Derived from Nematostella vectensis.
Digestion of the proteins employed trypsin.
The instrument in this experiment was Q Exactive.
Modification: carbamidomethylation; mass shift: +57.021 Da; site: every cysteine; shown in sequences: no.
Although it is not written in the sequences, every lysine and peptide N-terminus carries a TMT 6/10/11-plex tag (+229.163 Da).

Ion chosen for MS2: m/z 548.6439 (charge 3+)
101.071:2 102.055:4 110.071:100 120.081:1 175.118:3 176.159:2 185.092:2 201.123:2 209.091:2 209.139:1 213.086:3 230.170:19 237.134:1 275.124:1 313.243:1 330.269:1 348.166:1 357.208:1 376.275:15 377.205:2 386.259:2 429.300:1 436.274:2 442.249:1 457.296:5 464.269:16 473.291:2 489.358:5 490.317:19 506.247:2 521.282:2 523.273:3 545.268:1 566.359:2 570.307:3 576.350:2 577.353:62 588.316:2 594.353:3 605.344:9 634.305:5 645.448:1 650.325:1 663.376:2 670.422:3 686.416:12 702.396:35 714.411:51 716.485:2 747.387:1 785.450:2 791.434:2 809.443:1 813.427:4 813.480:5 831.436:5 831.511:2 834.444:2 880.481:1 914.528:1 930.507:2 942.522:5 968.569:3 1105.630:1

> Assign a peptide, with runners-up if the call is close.
YALHVEPDNK - 99%

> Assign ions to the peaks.
102.055 is E immonium, 110.071 is H immonium, 185.092 is internal PD-CO, 209.139 is internal HV-CO, 213.086 is internal PD, 230.170 is intact tag, 237.134 is internal HV, 376.275 is y1, 436.274 is a2, 464.269 is b2, 473.291 is y2-NH3, 490.317 is y2, 577.353 is b3, 588.316 is y3-NH3, 605.344 is y3, 686.416 is a4, 702.396 is y4, 714.411 is b4, 813.427 is y5-H2O, 813.480 is b5, 831.436 is y5, 914.528 is a6, 930.507 is y6, 942.522 is b6

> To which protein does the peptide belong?
hydroxyacylglutathione hydrolase (NEMVEDRAFT_v1g84777, A7RKI7), residues 181 to 190.

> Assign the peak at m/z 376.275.
m/z 376.275: y1, the last residue (K), charge 1+.

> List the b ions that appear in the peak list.
b2, b3, b4, b5 and b6.